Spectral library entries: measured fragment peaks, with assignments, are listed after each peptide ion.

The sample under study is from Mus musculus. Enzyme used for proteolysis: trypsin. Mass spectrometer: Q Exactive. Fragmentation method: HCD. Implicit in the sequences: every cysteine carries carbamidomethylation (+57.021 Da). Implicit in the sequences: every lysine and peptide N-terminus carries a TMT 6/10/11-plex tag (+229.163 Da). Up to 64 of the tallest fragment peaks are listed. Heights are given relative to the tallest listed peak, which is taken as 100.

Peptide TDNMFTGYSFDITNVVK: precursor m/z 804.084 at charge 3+
101.071,9
102.055,7
104.053,8 (imm. M)
110.071,21
120.081,72 (imm. F)
136.076,70 (imm. Y)
141.102,7
159.091,8
169.097,8
173.149,6
175.119,22
176.160,5
187.144,7 (IT-28 internal)
188.159,6
193.097,7
201.123,13
207.113,15 (SF-28 internal)
215.139,8 (IT internal)
216.098,15 (TN internal)
227.102,10
230.170,83 (tag ion)
235.108,10 (SF internal)
248.180,44
263.102,7 (FD internal)
290.113,6
312.177,11
315.166,7 (TNV internal)
345.197,10
350.134,17 (SFD internal)
356.145,11
376.275,79 (y1)
446.244,14 (b2)
461.220,9
468.810,5
470.225,5
475.344,100 (y2)
489.731,12
550.347,8
560.287,20 (b3)
574.412,21 (y3)
600.870,20
663.331,10 (a4)
688.455,20 (y4)
691.327,41 (b4)
713.917,14
765.110,8
778.438,38
789.502,27 (y5)
810.400,10 (a5)
834.982,8
838.396,34 (b5)
878.443,9
921.435,6 (b6-18)
939.443,22 (b6)
978.455,6 (b7-18)
991.527,7
996.465,43 (b7)
1131.532,10 (a8)
1159.526,16 (b8)
1228.549,8 (b9-18)
1246.562,8 (b9)
1262.708,6
1449.770,6
1508.655,15 (b11)
Confidence: 0.99

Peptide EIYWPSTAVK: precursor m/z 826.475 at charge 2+
110.071,9
120.081,9
136.076,12 (imm. Y)
158.092,6
159.091,11 (imm. W)
173.149,9
175.119,12
175.156,6
176.159,7
185.092,4 (PS internal)
186.153,6
188.159,8
230.170,100 (tag ion)
247.196,10
248.180,8
268.129,5
299.191,23
315.259,4
331.217,24 (a1)
343.254,11
357.176,9 (PSTA internal)
359.212,81 (b1)
376.275,63 (y1)
384.280,4
412.275,6
444.301,21 (a2)
456.244,4 (PSTAV internal)
472.296,65 (b2)
475.344,21 (y2)
497.274,4
539.339,4
546.380,15 (y3)
569.350,5
607.365,21 (a3)
617.382,15
621.346,4
635.359,94 (b3)
647.428,11 (y4)
692.380,5
704.415,5
734.459,10 (y5)
769.464,5
769.876,18
793.443,26 (a4)
798.400,6
805.461,7
812.420,10
813.504,6 (y6-18)
817.412,13
821.438,34 (b4)
831.513,95 (y6)
911.456,8
1010.608,4
1017.592,18 (y7)
1032.490,6
1135.543,5
1137.550,8
1177.607,5 (b8)
1180.654,10 (y8)
1240.563,16
1293.740,5 (y9)
1476.684,6
1494.676,10
1497.696,4
Confidence: 0.99

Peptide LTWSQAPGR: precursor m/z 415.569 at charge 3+
101.071,23 (imm. Q)
104.053,3
105.066,11
112.087,8 (imm. R-17)
115.087,6
116.071,6
132.080,6
141.102,6 (AP-28 internal)
154.097,6
155.081,15 (PG internal)
158.092,14 (y1-17)
159.091,86 (imm. W)
165.100,30 (y3^2)
169.097,5 (AP internal)
170.060,5
172.108,20
175.119,54 (y1)
181.061,5
182.092,4
184.075,5
187.086,15
198.087,5 (SQ-18 internal)
215.114,9 (y2-17)
216.098,11 (SQ internal)
222.162,5
230.170,40 (tag ion)
232.140,19 (y2)
248.180,4
255.642,6
269.160,10
301.696,14
312.166,44 (y3-17)
315.259,23 (a1)
329.193,100 (y3)
343.254,61 (b1)
376.276,7
382.219,4 (y4-18)
383.203,6 (y4-17)
400.230,60 (y4)
400.272,14
400.311,5
426.290,18 (b2-18)
444.301,86 (b2)
473.329,5
501.322,8
510.279,6
511.261,23 (y5-17)
513.324,6
528.288,19 (y5)
549.316,4
560.360,8
570.344,26
588.354,15
602.385,15 (a3)
612.371,5 (b3-18)
615.319,13 (y6)
630.381,21 (b3)
661.744,4
689.415,4 (a4)
699.402,22 (b4-18)
716.428,4
717.412,10 (b4)
734.440,4
1033.492,4
Confidence: 0.99